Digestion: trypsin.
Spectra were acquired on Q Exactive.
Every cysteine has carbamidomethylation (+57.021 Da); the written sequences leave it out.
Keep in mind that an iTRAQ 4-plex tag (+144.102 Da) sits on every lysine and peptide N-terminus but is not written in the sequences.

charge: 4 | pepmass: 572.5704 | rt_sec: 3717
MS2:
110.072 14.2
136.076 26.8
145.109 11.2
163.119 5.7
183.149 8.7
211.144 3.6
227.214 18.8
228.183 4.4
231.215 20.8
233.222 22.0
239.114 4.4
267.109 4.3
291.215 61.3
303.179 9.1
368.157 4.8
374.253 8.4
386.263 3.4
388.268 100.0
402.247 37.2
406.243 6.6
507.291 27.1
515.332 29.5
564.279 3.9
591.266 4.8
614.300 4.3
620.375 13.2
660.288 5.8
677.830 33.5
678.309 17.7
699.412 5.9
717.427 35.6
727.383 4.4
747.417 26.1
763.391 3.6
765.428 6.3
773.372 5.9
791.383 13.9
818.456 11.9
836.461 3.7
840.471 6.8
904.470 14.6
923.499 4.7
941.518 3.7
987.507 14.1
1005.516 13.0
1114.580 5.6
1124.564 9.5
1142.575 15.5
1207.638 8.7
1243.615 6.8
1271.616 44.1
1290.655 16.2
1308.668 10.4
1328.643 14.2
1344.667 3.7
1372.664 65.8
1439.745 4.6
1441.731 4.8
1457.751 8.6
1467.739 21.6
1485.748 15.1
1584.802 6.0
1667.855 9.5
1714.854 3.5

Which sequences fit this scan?
NM(+15.99)ANSLLTHETIVTTLPK (99%)

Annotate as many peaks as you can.
291.22 y1 +K | 388.27 y2 +P | 591.27 b4 | 791.38 b6 +SL | 904.47 b7 +L | 1005.52 b8 +T | 1142.58 b9 +H | 1271.62 b10 +E | 1372.66 b11 +T | 1485.75 b12 +I | 614.30 b5-CH4SO | 660.29 b5-H2O | 727.38 b6-CH4SO | 773.37 b6-H2O | 840.47 b7-CH4SO | 941.52 b8-CH4SO | 987.51 b8-H2O | 1124.56 b9-H2O | 1308.67 b11-CH4SO | 677.83 b11-H2O²⁺ | 1467.74 b12-H2O | 1667.86 b14-H2O | 763.39 a6 | 1114.58 a9 | 1243.62 a10 | 1344.67 a11 | 1457.75 a12 | 183.15 internal-LP-CO | 211.14 internal-LP | 239.11 internal-TH | 267.11 internal-HE | 368.16 internal-THE | 110.07 immonium H | 145.11 cleaved tag

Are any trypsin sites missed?
Missed cleavages: none.